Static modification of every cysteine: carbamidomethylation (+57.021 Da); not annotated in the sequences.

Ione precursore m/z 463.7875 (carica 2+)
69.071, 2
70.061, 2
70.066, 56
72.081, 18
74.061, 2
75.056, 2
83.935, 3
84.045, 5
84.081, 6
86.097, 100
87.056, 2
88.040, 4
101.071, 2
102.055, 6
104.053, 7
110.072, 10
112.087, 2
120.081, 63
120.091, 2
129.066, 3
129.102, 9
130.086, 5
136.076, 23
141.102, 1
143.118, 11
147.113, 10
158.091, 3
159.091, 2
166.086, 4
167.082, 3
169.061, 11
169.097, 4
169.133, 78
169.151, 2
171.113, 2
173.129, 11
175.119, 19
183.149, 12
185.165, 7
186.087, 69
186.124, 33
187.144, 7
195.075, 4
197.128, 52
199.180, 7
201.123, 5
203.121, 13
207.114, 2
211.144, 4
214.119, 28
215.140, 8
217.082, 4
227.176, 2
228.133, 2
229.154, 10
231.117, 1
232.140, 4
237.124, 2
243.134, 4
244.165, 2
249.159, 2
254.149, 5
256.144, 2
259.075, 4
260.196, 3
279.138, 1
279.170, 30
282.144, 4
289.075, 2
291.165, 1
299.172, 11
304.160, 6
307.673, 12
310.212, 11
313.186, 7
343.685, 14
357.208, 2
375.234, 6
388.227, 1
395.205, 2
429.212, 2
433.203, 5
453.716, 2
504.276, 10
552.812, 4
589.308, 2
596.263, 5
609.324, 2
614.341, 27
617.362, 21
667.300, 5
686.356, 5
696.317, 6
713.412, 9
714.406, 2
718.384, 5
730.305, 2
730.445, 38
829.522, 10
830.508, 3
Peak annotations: 175.119 = y1, 375.234 = y3, 504.276 = y4, 617.362 = y5, 730.445 = y6, 829.522 = y7, 197.128 = b2, 310.212 = b3, 158.091 = y1-17, 713.412 = y6-17, 169.133 = a2, 173.129 = int SI-28, 199.180 = int IL-28, 201.123 = int SI, 215.140 = int LE-28, 217.082 = int ES, 227.176 = int IL, 243.134 = int LE, 70.066 = imm(P), 72.081 = imm(V), 84.045 = imm(E-18), 86.097 = imm(L/I), 102.055 = imm(E), 112.087 = imm(R-17)
Matches: {"PVILESIR": "99%"}
Modified residues: none; Molecular formula: C42H75N11O12; Calculated mass: 925.5597 Da; Bond coverage: 6 of 7; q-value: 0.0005; Order not fixed by the main ion series: S6-I7

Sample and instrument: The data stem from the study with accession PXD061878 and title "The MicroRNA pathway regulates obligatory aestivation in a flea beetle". The analysed material came from Psylliodes chrysocephalus. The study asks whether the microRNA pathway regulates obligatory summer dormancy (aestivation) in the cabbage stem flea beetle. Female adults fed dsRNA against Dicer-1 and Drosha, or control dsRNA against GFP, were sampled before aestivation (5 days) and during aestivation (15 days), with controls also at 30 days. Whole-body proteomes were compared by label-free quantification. Whole bodies of four females pooled, urea/thiourea extraction, chloroform/methanol precipitation, trypsin digestion in RapiGest, C18 StageTip cleanup; nano-LC reversed phase on Q Exactive HF, data-dependent top-10 HCD, label-free quantification in MaxQuant. Sample details: material: whole body, adult females (pool of 4). The sample was digested using trypsin. Ions fragmented via HCD.